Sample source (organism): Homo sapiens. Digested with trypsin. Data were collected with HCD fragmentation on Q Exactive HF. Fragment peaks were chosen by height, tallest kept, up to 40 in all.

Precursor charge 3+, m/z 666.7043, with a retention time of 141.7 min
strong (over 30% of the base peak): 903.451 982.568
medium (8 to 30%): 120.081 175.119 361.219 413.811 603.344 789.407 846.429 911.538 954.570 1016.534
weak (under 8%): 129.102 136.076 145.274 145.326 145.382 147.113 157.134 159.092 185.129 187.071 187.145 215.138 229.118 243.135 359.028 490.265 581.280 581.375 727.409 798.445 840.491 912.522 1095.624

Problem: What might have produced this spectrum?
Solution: LNRLETLAAIGGGELESVR, 99%

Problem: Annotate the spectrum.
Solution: 157.13 = int LA-CO; 175.12 = y1; 185.13 = int LA; 187.07 = int GE; 187.15 = int TL-CO; 215.14 = int TL; 243.14 = int LE; 361.22 = y3; 490.27 = y4; 603.34 = y5; 727.41 = b6; 789.41 = y7; 840.49 = b7; 846.43 = y8; 903.45 = y9; 954.57 = a9; 982.57 = b9; 1016.53 = y10